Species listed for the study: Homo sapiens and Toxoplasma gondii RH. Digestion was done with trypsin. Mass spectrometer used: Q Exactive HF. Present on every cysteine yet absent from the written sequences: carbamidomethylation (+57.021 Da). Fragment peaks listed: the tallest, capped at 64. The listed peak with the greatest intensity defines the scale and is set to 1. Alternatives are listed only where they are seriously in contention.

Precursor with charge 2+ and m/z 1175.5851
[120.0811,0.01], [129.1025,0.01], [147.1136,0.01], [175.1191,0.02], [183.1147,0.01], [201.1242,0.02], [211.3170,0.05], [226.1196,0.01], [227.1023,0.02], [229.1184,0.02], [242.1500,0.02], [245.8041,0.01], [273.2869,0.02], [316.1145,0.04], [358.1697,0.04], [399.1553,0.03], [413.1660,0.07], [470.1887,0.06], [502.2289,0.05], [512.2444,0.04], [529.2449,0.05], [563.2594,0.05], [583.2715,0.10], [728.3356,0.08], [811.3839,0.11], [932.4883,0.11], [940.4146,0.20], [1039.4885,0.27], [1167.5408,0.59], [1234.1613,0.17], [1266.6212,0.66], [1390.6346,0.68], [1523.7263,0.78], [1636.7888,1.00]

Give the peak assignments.
y1 +R (175.1191); y5 (563.2594); y7 +TF (811.3839); y8 +E (940.4146); y9 +V (1039.4885); y10 +Q (1167.5408); y11 +V (1266.6212); y13 +QE (1523.7263); y14 +L (1636.7888); b2 +ID (229.1184); b6-H2O (583.2715); a2 (201.1242); internal LQ (242.1500); internal DEA (316.1145); imm(F) (120.0811)

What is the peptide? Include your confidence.
1. IDEAATILQEVQVETFGAMER - 99%